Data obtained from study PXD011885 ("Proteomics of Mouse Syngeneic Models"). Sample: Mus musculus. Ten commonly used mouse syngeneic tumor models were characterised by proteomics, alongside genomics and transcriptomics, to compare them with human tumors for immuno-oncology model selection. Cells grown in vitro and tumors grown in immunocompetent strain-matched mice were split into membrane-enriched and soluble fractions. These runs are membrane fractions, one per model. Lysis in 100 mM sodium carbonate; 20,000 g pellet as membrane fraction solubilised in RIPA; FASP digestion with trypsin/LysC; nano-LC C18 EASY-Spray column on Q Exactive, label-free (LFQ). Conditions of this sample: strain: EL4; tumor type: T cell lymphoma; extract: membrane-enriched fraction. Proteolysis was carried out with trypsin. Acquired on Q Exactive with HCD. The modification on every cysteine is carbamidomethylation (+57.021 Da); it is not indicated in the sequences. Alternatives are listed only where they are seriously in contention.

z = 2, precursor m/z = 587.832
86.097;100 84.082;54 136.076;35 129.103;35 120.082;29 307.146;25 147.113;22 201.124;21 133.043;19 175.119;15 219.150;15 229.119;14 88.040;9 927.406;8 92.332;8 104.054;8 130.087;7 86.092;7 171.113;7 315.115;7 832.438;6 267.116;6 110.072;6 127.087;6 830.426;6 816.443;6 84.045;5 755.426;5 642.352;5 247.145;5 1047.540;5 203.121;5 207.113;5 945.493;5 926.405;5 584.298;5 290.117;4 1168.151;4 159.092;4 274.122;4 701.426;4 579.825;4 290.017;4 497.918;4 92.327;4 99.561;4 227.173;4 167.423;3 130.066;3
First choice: KGDIIDIICK
Reliability: strong, 90%
Monoisotopic mass: 1173.6427 Da
Measured neutral mass: 1173.649 Da
Residues whose order the peaks leave open: K1-D6
Fragment ions: imm K-NH3 at 84.08, imm L/I at 86.10, imm D at 88.04, y1-H2O at 129.10, y1-NH3 at 130.09, imm C(cam) at 133.04, y1 at 147.11, y2-NH3 at 290.12, y2 at 307.15, b6 at 642.35, b7 at 755.43